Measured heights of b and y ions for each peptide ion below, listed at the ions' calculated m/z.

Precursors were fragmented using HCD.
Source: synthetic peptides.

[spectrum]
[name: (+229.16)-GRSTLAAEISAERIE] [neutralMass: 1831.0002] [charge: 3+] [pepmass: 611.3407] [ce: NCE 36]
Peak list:
148.060  11 <y1>
222.150  8 <b2 2+>
261.145  6 <y2>
265.666  3 <b3 2+>
316.190  8 <b4 2+>
372.732  6 <b5 2+>
408.250  22 <b6 2+>
417.246  17 <y3>
443.769  25 <b7 2+>
508.290  100 <b8 2+>
546.288  8 <y4>
564.832  31 <b9 2+>
601.325  8 <y11 2+>
608.348  31 <b10 2+>
617.325  25 <y5>
643.867  17 <b11 2+>
704.357  81 <y6>
708.388  28 <b12 2+>
815.494  6 <b6>
817.441  36 <y7>
946.484  17 <y8>
1015.573  11 <b8>
1017.521  14 <y9>
1088.558  8 <y10>

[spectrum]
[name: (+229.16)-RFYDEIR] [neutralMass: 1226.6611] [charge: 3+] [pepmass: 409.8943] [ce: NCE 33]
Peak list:
175.119  46 <y1>
193.639  17 <b1 2+>
266.640  1 <y4 2+>
267.173  3 <b2 2+>
288.203  34 <y2>
348.705  4 <b3 2+>
386.271  1 <b1>
406.219  100 <b4 2+>
417.246  45 <y3>
470.740  61 <b5 2+>
527.282  11 <b6 2+>
532.273  36 <y4>
695.336  8 <y5>
811.430  2 <b4>
842.404  5 <y6>
940.473  2 <b5>

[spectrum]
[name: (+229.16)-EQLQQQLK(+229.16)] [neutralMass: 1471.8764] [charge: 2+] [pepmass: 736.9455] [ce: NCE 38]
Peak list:
359.213  68 <b1>
376.276  100 <y1>
487.271  81 <b2>
489.360  43 <y2>
600.355  38 <b3>
617.418  28 <y3>
728.414  67 <b4>
745.477  26 <y4>
856.473  28 <b5>
873.536  21 <y5>
984.531  20 <b6>
986.620  9 <y6>
1097.615  10 <b7>
1114.678  7 <y7>

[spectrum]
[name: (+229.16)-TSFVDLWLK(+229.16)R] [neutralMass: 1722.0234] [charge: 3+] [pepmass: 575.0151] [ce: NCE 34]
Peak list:
175.119  7 <y1>
331.218  2 <b1>
416.274  1 <y4 2+>
472.816  100 <y5 2+>
565.318  3 <b3>
664.387  1 <b4>
696.914  3 <y9 2+>
774.963  4 <b9 2+>
779.414  22 <b5>
892.498  2 <b6>

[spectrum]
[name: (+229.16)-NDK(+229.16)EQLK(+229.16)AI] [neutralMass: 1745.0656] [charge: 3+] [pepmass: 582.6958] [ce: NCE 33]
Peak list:
344.213  12 <b1>
408.753  11 <b3 2+>
459.240  61 <b2>
473.274  48 <b4 2+>
537.303  33 <b5 2+>
560.397  22 <y3>
593.845  28 <b6 2+>
644.424  100 <y7 2+>
673.481  15 <y4>
701.937  18 <y8 2+>
801.540  15 <y5>
930.582  4 <y6>

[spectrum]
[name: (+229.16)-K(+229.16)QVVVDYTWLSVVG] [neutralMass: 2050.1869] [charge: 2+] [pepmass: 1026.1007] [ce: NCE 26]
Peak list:
175.108  4 <y2>
645.895  12 <b7 2+>
696.419  43 <b8 2+>
789.458  61 <b9 2+>
814.555  2 <b3>
846.000  100 <b10 2+>
889.516  71 <b11 2+>
913.624  4 <b4>
939.050  27 <b12 2+>
988.585  52 <b13 2+>
1012.692  5 <b5>
1127.719  5 <b6>
1290.782  4 <b7>
1391.830  5 <b8>

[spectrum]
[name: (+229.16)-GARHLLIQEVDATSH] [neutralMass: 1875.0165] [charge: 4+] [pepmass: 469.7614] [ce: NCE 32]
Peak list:
156.077  66 <y1>
243.109  23 <y2>
265.614  2 <y5 2+>
287.192  2 <b1>
293.190  2 <b6 3+>
315.148  2 <y6 2+>
326.198  6 <b4 2+>
330.885  2 <b7 3+>
344.156  13 <y3>
373.571  6 <b8 3+>
382.740  19 <b5 2+>
415.194  14 <y4>
416.586  5 <b9 3+>
439.282  75 <b6 2+>
495.824  73 <b7 2+>
530.221  52 <y5>
556.783  2 <y10 2+>
559.853  67 <b8 2+>
574.323  5 <b14 3+>
624.375  100 <b9 2+>
629.289  9 <y6>
651.389  2 <b4>
673.909  3 <b10 2+>
731.422  3 <b11 2+>
758.332  4 <y7>
877.557  2 <b6>
990.641  1 <b7>

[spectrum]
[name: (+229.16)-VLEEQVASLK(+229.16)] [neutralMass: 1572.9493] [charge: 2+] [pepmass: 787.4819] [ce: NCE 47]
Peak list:
329.239  100 <b1>
376.276  42 <y1>
442.323  41 <b2>
489.360  18 <y2>
571.365  45 <b3>
576.392  20 <y3>
647.429  19 <y4>
700.408  38 <b4>
746.497  8 <y5>
828.466  38 <b5>
874.556  2 <y6>
927.535  11 <b6>
998.572  6 <b7>
1003.599  1 <y7>
1085.604  2 <b8>

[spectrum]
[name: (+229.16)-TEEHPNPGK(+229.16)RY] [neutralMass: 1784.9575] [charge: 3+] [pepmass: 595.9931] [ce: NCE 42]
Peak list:
331.218  13 <b1>
363.685  14 <b4 2+>
425.261  19 <y5 2+>
460.260  31 <b2>
469.232  14 <b6 2+>
530.809  36 <y7 2+>
589.303  100 <b3>
599.338  19 <y8 2+>
726.362  61 <b4>
849.514  31 <y5>
937.458  14 <b6>
963.557  11 <y6>
1060.610  48 <y7>